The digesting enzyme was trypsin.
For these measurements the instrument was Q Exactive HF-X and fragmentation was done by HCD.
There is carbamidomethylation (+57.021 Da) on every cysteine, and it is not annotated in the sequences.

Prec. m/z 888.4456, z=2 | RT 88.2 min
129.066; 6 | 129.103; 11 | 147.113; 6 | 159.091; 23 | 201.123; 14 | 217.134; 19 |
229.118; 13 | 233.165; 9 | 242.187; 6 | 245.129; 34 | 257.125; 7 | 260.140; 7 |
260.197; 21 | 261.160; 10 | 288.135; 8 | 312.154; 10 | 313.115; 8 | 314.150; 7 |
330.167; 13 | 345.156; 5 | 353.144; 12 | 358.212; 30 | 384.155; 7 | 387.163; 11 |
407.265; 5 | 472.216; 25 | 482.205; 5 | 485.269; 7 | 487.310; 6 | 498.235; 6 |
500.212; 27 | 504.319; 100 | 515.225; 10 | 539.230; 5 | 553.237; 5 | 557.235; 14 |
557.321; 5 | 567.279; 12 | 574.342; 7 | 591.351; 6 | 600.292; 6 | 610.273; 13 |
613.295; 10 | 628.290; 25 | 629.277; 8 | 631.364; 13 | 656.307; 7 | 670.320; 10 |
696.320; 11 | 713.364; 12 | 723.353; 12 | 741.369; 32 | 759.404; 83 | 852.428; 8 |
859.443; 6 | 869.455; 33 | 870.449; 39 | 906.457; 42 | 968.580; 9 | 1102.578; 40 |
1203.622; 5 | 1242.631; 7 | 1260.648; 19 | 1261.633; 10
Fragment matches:
129.103  y1-18
147.113  y1
159.091  imm(W)
201.123  a2
229.118  b2
312.154  b3-18
330.167  b3
345.156  int TWG
407.265  int PVPL
498.235  b4-18
567.279  y5
656.307  b6-18
696.320  y6
852.428  b8-18
906.457  y8
1102.578  y10
1203.622  y11
1242.631  y12-18
1260.648  y12
Peptide: DLTWGTPVPLEGFTDK (0.99)
Modified residues: none; Theoretical neutral mass: 1774.8778 Da; Bonds covered: 9 of 15; Order not fixed by the main ion series: D1-L2, P7-V8, P9-L10, G12-D15